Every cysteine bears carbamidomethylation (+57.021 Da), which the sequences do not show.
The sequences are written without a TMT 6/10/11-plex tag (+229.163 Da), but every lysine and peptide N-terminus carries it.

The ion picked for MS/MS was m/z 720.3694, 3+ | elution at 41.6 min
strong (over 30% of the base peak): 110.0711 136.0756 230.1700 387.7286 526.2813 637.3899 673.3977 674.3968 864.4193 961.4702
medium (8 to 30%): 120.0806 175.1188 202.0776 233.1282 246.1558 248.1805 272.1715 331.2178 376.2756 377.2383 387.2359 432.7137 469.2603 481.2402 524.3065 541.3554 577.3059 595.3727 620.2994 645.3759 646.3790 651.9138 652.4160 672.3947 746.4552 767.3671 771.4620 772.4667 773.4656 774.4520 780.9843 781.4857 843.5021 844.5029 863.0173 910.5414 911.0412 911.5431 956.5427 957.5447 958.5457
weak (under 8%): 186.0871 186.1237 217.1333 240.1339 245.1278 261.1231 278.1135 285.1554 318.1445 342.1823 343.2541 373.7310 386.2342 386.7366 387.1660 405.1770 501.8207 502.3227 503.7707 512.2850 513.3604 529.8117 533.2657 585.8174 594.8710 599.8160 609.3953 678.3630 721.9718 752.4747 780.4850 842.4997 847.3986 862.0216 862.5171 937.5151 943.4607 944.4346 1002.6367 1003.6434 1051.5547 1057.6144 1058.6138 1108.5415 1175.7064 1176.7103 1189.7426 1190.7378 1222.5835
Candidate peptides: {"FFLHYNFPPFSTGEAR": "99%"}
PTMs: only the fixed ones
Error: +1.1 ppm
Explained intensity: 51%
Cleavages seen: 13 of 15
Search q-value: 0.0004
Observed mass: 2158.086 Da
Peak labels: 110.07 [imm. H], 120.08 [imm. F], 136.08 [imm. Y], 175.12 [y1+], 217.13 [int(FP-CO)], 230.17 [whole tag], 245.13 [int(FP)], 246.16 [y2+], 278.11 [int(YN)], 342.18 [int(FPP)], 377.24 [b1+], 387.73 [b4++], 432.71 [y8++], 469.26 [b5++], 481.24 [y9++], 524.31 [b2+], 526.28 [b6++], 533.27 [y5+], 599.82 [b7++], 609.40 [a3+], 620.30 [y6+], 637.39 [b3+], 746.46 [a4+], 767.37 [y7+], 774.45 [b4+], 847.40 [y8-NH3+], 864.42 [y8+], 937.52 [b5+], 943.46 [y9-H2O+], 961.47 [y9+], 1051.55 [b6+], 1108.54 [y10+], 1222.58 [y11+]

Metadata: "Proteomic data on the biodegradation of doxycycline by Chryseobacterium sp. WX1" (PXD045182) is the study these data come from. Sample: Chryseobacterium sp. P567. Digestion enzyme: trypsin. Mass spectrometer Orbitrap Exploris 480, fragmentation HCD.